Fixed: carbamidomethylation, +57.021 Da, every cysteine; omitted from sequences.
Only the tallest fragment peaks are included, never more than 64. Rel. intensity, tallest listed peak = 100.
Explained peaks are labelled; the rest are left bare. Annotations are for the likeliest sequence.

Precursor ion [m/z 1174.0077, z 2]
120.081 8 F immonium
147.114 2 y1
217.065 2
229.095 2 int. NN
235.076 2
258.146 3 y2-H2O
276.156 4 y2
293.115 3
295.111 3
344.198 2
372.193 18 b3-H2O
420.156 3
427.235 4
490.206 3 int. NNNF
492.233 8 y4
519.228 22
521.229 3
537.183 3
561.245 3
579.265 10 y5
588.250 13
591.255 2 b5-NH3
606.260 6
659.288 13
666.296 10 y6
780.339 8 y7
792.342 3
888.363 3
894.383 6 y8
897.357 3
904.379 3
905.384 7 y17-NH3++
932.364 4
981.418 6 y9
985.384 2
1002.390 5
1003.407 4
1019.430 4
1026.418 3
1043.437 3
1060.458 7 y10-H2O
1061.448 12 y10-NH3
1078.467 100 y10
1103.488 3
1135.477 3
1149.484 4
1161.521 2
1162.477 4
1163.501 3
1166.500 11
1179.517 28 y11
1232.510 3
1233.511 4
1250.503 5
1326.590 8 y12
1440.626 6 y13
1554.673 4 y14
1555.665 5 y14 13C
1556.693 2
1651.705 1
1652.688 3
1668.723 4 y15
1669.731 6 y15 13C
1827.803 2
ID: Q[+0.9840]LFMSANNNFTPSNNSSSEEK [probable]
Mods: deamidation on Q1
Elemental formula: C97H147N27O39S
Calculated monoisotopic mass: 2346.0070 Da
Share of listed intensity explained: 62%
Protein: Cell growth regulator with RING finger domain protein 1 (CGRRF1, Q99675)
Protein positions: 227-247
Taxon: Homo sapiens
Order not shown by the fragments: Q1-A6, S18-E19

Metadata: Organism: Homo sapiens. Proteins were subjected to digestion with trypsin. Note that fragmentation was by HCD.